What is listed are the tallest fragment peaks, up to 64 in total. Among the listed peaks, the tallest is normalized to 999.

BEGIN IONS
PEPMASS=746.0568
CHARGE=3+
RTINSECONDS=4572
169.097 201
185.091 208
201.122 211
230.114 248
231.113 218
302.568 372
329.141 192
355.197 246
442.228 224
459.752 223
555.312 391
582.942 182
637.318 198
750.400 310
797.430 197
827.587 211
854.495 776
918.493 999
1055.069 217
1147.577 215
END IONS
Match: SPSGLLSATQFTQPALTLM[Oxidation]EK (very likely)
Modified residues: oxidation on M19 | Monoisotopic mass: 2235.1457 Da | Mass error: +1.3 ppm | Explained intensity: 73% | Cleavages seen: 7 of 20 | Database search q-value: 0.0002 | Neutral mass: 2235.149 Da | Stretches of unproven order: S1-P2, S3-G4, S7-Q13, P14-A15, T17-K21
Fragment assignments: 169.097: internal PA, 185.091: b_2, 201.122: internal LS, 230.114: internal TQ, 329.141: b_4, 355.197: internal PSGL, 442.228: b_5, 459.752: y_8++, 555.312: b_6, 637.318: y_5, 750.400: y_6, 854.495: y_8-CH4SO, 918.493: y_8

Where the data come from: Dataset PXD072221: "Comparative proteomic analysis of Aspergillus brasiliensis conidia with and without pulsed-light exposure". The sample was sourced from Aspergillus brasiliensis CBS 101740. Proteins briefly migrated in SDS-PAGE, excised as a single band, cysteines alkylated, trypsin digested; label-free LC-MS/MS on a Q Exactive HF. Recorded for this sample: strain: CBS 101740; material: conidia; treatment: untreated control; dose: 0 J/cm2. Protease: trypsin. Mass spectrometer used: Q Exactive HF.